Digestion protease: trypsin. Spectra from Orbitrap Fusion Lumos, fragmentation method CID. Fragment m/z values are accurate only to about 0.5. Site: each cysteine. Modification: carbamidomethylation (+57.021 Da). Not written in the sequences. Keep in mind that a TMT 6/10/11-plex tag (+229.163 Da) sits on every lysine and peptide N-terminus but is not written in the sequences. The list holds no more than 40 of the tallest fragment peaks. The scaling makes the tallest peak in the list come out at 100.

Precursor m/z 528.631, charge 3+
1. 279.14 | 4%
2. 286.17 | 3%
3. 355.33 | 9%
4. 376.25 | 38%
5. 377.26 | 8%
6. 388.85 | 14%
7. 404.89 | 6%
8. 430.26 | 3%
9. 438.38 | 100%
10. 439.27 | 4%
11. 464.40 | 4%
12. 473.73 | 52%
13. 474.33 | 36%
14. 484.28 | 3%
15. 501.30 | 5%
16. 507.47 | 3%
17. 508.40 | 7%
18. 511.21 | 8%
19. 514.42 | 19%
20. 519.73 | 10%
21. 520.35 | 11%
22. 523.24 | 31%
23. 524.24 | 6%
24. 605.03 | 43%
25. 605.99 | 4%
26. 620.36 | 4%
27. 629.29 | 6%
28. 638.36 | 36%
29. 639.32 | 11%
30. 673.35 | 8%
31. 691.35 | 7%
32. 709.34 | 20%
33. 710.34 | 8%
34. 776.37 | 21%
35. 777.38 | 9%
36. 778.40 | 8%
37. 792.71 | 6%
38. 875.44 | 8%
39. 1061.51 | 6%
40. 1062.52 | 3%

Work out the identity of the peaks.
438.38 b6^2; 473.73 b7^2; 605.03 b9^2; 376.25 y1; 638.36 y3; 523.24 y2; 776.37 b5; 709.34 y4; 388.85 b5^2; 639.32 y3 isotope; 777.38 b5 isotope; 355.33 y4^2; 377.26 y1 isotope; 875.44 b6; 710.34 y4 isotope; 691.35 y4-H2O; 524.24 y2 isotope; 404.89 y5^2; 629.29 b4; 1061.51 b8; 620.36 y3-H2O; 1062.52 b8 isotope

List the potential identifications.
1. QAEAFVADFK: 99%